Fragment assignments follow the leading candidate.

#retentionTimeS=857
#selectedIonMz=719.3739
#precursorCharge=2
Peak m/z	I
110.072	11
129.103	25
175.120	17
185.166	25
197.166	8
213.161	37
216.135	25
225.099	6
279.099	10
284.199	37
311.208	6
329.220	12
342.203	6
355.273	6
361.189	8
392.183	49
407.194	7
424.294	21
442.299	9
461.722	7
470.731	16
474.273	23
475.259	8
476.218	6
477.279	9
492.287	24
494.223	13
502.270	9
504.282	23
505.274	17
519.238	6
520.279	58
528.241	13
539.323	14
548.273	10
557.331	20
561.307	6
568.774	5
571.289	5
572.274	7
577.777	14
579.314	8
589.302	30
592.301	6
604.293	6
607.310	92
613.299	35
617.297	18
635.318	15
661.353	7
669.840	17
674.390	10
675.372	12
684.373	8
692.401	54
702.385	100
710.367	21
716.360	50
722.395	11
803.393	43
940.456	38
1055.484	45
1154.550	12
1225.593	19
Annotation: 110.07: imm. H | 175.12: y1 | 185.17: a2 | 213.16: b2 | 284.20: b3 | 461.72: y8-H2O^2+ | 470.73: y8^2+ | 504.28: y4 | 519.24: y9-H2O^2+ | 528.24: y9^2+ | 568.77: y10-H2O^2+ | 577.78: y10^2+ | 604.29: y11-H2O^2+ | 613.30: y11^2+ | 669.84: y12^2+ | 710.37: prec-H2O^2+ | 716.36: y6 | 722.40: b7 | 803.39: y7 | 940.46: y8 | 1055.48: y9 | 1154.55: y10 | 1225.59: y11
Best hit: VLAVDHSPDSLER (near certain)
PTMs: none
Chemical formula: C61H100N18O22
Calculated monoisotopic mass: 1436.7260 Da
Matched intensity: 39%
Protein's organism: Acididesulfobacillus acetoxydans
Order not shown by the fragments: P8-D9, S10-E12

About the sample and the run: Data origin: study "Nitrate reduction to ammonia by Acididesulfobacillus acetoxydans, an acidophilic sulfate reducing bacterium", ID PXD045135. Species of origin: Acididesulfobacillus acetoxydans. The peptides come from proteins digested with trypsin. MS2 spectra: HCD, acquired on Orbitrap Exploris 480.